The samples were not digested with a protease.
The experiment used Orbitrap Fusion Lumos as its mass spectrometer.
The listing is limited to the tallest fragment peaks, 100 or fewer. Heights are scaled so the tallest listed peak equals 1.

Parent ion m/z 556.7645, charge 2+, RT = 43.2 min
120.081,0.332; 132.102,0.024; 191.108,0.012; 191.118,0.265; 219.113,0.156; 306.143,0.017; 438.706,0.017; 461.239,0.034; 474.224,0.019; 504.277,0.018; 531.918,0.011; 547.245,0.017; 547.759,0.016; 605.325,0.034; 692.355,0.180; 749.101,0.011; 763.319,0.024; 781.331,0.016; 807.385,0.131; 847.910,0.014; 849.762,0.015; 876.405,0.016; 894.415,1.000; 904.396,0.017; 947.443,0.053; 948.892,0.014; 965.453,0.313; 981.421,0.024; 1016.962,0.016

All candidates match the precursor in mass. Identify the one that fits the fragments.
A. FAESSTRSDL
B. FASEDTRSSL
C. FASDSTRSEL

Option C: FASDSTRSEL. Matched ions (b and y): 5 for A, 7 for B and 10 for C.

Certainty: very high
Matched peaks:
894.415: y8
120.081: imm F
965.453: y9
191.118: a2
692.355: y6
219.113: b2
807.385: y7
947.443: y9-H2O
605.325: y5
981.421: b9
132.102: y1
474.224: y9-H2O++
504.277: y4
438.706: y8-H2O++
306.143: b3
876.405: y8-H2O
547.759: p-H2O++